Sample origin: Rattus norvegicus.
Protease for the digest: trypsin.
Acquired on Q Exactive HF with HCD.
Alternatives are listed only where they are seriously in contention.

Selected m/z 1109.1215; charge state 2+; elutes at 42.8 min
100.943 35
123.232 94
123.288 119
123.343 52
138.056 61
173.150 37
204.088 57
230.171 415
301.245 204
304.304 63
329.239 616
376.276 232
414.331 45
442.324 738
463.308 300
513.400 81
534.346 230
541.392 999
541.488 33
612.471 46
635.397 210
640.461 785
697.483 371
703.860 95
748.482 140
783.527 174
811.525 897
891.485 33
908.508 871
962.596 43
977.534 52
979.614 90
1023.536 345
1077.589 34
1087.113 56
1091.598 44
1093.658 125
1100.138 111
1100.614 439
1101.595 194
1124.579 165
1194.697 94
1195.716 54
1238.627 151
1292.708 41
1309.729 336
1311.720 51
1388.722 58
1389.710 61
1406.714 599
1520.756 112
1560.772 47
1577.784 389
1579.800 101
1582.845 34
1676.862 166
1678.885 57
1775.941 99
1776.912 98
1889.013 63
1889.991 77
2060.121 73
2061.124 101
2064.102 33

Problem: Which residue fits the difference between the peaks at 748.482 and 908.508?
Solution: gap=160.026; residue=cysteine (C) with carbamidomethylation; residue mass=160.031

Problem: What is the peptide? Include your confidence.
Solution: [+229.1629]-VIVVGNPANTN[+0.9840]C[+57.0215]LTASK[+229.1629] - very high

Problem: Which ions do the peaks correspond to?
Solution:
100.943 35 none
123.232 94 none
123.288 119 none
123.343 52 none
138.056 61 none
173.150 37 none
204.088 57 none
230.171 415 cleaved tag
301.245 204 a1
304.304 63 none
329.239 616 b1
376.276 232 y1
414.331 45 a2
442.324 738 b2
463.308 300 y2
513.400 81 a3
534.346 230 y3
541.392 999 b3
541.488 33 none
612.471 46 none
635.397 210 y4
640.461 785 b4
697.483 371 b5
703.860 95 y11(2+)
748.482 140 y5
783.527 174 a6
811.525 897 b6
891.485 33 y6-NH3
908.508 871 y6
962.596 43 b8-NH3
977.534 52 none
979.614 90 b8
1023.536 345 y7
1077.589 34 none
1087.113 56 none
1091.598 44 none
1093.658 125 b9
1100.138 111 none
1100.614 439 precursor-NH3(2+)
1101.595 194 none
1124.579 165 y8
1194.697 94 b10
1195.716 54 none
1238.627 151 y9
1292.708 41 b11-NH3
1309.729 336 b11
1311.720 51 none
1388.722 58 none
1389.710 61 none
1406.714 599 y11
1520.756 112 y12
1560.772 47 none
1577.784 389 y13
1579.800 101 none
1582.845 34 b13
1676.862 166 y14
1678.885 57 none
1775.941 99 none
1776.912 98 none
1889.013 63 y16
1889.991 77 none
2060.121 73 none
2061.124 101 none
2064.102 33 none

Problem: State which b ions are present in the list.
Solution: b1, b2, b3, b4, b5, b6, b8, b9, b10, b11 and b13.